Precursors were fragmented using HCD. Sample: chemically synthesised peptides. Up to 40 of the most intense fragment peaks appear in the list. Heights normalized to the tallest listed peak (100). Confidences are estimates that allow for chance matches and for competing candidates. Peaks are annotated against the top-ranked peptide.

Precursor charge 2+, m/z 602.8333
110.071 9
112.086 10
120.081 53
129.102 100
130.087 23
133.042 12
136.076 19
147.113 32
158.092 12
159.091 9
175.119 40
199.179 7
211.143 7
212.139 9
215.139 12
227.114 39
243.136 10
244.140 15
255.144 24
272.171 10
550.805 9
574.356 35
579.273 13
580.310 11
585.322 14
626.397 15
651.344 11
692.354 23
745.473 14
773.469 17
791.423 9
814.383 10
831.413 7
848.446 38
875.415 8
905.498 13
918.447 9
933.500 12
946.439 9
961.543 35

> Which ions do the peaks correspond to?
112.086 is immonium R-NH3 | 120.081 is immonium F | 133.042 is immonium C(cam) | 158.092 is y1-NH3 | 175.119 is y1 | 227.114 is b2-NH3 | 244.140 is b2 | 255.144 is y2-NH3 | 272.171 is y2 | 550.805 is y9-NH3^2+ | 579.273 is y4 | 626.397 is b6 | 692.354 is y5 | 745.473 is a7 | 773.469 is b7 | 791.423 is y6 | 831.413 is y7-NH3 | 848.446 is y7 | 905.498 is a8 | 933.500 is b8 | 961.543 is y8

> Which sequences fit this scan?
{"SRLGVLFC[+57.0215]PR": "99%"}

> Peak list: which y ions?
y1, y2, y4, y5, y6, y7 and y8.

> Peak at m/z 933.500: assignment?
m/z 933.500 = b8; the first 8 residues (SRLGVLFC), charge 1+.

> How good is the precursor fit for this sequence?
The mass error is -2.2 ppm, as the calculated m/z is 602.8346.